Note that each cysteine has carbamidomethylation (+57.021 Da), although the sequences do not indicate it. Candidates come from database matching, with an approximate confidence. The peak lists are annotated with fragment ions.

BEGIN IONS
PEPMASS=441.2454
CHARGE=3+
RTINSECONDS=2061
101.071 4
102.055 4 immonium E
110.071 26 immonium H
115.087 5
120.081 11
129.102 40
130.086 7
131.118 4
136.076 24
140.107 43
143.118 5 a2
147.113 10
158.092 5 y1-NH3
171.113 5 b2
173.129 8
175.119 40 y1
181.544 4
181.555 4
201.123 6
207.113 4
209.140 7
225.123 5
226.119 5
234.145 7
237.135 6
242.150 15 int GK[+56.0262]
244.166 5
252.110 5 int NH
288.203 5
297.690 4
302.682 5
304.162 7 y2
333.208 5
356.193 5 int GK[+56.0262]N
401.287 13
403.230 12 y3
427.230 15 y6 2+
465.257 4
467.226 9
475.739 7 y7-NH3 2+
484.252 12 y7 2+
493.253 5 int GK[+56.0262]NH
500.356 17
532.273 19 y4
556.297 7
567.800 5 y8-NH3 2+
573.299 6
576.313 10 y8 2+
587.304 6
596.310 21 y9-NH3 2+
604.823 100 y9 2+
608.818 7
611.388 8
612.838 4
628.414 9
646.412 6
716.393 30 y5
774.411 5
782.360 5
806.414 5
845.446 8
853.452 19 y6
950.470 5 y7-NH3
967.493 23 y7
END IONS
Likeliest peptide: IGK[+56.0262]NHK[+56.0262]EVER (90%)
Modified residues: propionylation on K3 and propionylation on K6 | Elemental formula: C57H96N18O18 | Theoretical neutral mass: 1320.7150 Da | Error: -0.5 ppm | Explained intensity: 54% | Bond coverage: 9 of 9 | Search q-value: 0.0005 | Taxon: Homo sapiens

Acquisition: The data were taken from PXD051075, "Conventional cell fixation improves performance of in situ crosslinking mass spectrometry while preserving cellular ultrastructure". The study's record names Escherichia coli and Homo sapiens. The digest was prepared with trypsin. Tandem mass spectra were obtained on Orbitrap Eclipse by means of HCD fragmentation.